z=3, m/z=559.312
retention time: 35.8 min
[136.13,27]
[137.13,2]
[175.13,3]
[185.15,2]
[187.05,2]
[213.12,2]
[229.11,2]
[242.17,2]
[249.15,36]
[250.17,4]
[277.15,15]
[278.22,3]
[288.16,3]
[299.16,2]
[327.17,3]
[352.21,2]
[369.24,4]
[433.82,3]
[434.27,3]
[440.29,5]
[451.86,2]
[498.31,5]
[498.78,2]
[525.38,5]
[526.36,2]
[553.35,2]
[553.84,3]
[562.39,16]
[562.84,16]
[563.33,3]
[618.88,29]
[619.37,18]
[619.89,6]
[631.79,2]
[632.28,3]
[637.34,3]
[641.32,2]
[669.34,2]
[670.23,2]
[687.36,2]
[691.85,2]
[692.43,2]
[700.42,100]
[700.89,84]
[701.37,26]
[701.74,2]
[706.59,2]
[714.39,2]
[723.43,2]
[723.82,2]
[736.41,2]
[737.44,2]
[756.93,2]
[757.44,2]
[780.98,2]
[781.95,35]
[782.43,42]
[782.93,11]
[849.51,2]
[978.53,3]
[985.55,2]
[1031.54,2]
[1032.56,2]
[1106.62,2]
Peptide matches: {"IYYLQELVERPPR": "99%"}
Modified residues: none
Elemental formula: C78H122N20O21
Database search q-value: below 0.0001
Order not fixed by the main ion series: L7-E9
Peak assignments:
136.13 → Imm-Y
175.13 → y1
185.15 → y3^2
249.15 → a2
277.15 → b2
369.24 → y3
433.82 → y7^2
440.29 → b3
498.31 → y8^2
525.38 → y4
526.36 → y4+i
562.39 → y9^2
618.88 → y10^2
637.34 → y5-17
700.42 → y11^2
781.95 → y12^2
849.51 → y7-17
978.53 → y8-17
1106.62 → y9-17

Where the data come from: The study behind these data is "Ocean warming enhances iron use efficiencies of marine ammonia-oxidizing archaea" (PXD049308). Species: Nitrosopumilus maritimus SCM1. Digestion protease: trypsin. Instrument | Orbitrap Fusion. Low-resolution MS/MS; allow 0.5 m/z on fragment masses.